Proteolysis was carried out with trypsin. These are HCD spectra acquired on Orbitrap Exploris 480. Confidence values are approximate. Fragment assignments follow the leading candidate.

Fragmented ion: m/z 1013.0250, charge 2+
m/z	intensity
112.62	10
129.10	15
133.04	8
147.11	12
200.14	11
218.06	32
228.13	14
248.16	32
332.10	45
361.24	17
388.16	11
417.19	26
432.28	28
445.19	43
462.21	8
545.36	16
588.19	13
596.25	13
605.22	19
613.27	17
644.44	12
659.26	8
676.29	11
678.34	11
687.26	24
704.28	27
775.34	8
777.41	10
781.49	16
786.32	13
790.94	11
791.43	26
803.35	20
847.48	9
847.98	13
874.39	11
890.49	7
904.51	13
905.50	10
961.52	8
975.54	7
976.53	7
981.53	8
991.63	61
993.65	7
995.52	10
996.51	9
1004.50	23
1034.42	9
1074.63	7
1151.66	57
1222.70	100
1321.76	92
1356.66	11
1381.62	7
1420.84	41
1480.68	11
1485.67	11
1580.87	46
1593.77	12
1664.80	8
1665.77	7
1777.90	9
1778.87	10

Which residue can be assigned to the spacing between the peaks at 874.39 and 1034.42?
The distance between the peaks is 160.03, which fits the residue mass of cysteine (C) with carbamidomethylation, 160.03.

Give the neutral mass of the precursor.
(m/z − 1.00728) × 2 = 2024.035 Da.

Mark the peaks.
147.11 -> y1 +K | 248.16 -> y2 +T | 361.24 -> y3 +L | 432.28 -> y4 +A | 545.36 -> y5 +I | 644.44 -> y6 +V | 781.49 -> y7 +H | 991.63 -> y9 +PL | 1151.66 -> y10 +C(+57.02) | 1222.70 -> y11 +A | 1321.76 -> y12 +V | 1420.84 -> y13 +V | 1580.87 -> y14 +C(+57.02) | 790.94 -> y14++ | 847.48 -> y15++ +L | 904.51 -> y16++ +N | 218.06 -> b2 +GC(+57.02) | 332.10 -> b3 +N | 445.19 -> b4 +L | 605.22 -> b5 +C(+57.02) | 704.28 -> b6 +V | 803.35 -> b7 +V | 874.39 -> b8 +A | 1034.42 -> b9 +C(+57.02) | 1381.62 -> b12 +PLH | 1480.68 -> b13 +V | 1593.77 -> b14 +I | 1664.80 -> b15 +A | 1777.90 -> b16 +L | 129.10 -> y1-H2O | 588.19 -> b5-NH3 | 687.26 -> b6-NH3 | 786.32 -> b7-NH3 | 417.19 -> a4 | 676.29 -> a6 | 1004.50 -> precursor-NH3++ | 200.14 -> NL-CO internal | 228.13 -> NL internal | 388.16 -> C(+57.02)NL internal | 133.04 -> imm. C(cam) | 847.98 -> y15++ M+1

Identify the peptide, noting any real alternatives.
GC(+57.02)NLC(+57.02)VVAC(+57.02)PLHVIALTK
Probability: 99%

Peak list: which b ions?
b2, b3, b4, b5, b6, b7, b8, b9, b12, b13, b14, b15 and b16.

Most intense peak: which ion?
What appears at m/z 1222.70 is y11, namely the last 11 residues (ACPLHVIALTK), charge 1+.

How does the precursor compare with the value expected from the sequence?
Expected m/z 1013.0257; deviation -0.7 ppm.

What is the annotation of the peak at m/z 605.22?
For m/z 605.22, the assignment is b5: the first 5 residues (GCNLC), charge 1+.